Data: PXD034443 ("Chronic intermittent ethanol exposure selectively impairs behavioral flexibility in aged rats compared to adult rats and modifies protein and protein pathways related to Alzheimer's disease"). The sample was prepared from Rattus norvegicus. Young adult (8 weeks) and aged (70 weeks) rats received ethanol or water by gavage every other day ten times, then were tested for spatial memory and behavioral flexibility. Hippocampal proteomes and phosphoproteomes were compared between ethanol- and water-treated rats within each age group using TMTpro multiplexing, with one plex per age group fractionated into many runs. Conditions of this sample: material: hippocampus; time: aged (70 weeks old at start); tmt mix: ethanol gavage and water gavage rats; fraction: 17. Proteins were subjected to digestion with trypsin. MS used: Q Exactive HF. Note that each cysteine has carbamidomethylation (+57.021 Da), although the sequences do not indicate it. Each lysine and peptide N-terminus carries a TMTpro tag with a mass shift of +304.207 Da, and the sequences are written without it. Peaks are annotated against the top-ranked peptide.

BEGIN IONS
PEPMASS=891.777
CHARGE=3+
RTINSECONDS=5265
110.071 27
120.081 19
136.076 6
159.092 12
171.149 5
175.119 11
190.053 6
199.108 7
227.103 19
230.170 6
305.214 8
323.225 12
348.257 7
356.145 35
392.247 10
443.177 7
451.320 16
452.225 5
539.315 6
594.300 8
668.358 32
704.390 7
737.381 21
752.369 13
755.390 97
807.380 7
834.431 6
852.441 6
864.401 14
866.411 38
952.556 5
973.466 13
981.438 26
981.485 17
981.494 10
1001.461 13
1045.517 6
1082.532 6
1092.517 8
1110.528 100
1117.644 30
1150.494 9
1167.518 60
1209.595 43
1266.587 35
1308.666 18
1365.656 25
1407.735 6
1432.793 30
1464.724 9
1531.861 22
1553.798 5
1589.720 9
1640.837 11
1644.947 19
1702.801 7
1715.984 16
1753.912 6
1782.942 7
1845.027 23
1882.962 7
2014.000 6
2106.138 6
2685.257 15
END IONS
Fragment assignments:
  120.081 imm. F
  136.076 imm. Y
  159.092 imm. W
  175.119 y1
  199.108 int(PE-CO)
  227.103 int(PE)
  305.214 intact tag
  356.145 int(PEE)
  392.247 b1
  443.177 int(ESPE)
  452.225 y3
  539.315 b2
  594.300 y5
  668.358 b3
  737.381 b4-H2O
  752.369 y7
  755.390 b4
  834.431 b5-H2O
  852.441 b5
  866.411 y8
  981.438 y9
  981.485 b6
  1082.532 a7
  1092.517 b7-H2O
  1110.528 b7
  1150.494 y10-NH3
  1167.518 y10
  1209.595 b8
  1266.587 y11
  1308.666 b9
  1365.656 y12
  1407.735 b10
  1464.724 y13
ID: SFESPEEVVVVWDNGTAANYR (confidence 99%)
PTMs: only the fixed ones
Molecular formula: C113[13C]7H178N28[15N]2O39
Theoretical neutral mass: 2672.3043 Da
Backbone bonds with an ion: 17 of 20
From protein: E3 ubiquitin-protein ligase MIB1 (Mib1, D3ZUV2)
Location: 41-61
Species: Rattus norvegicus
Residues the ladder does not order: G15-T16, N19-Y20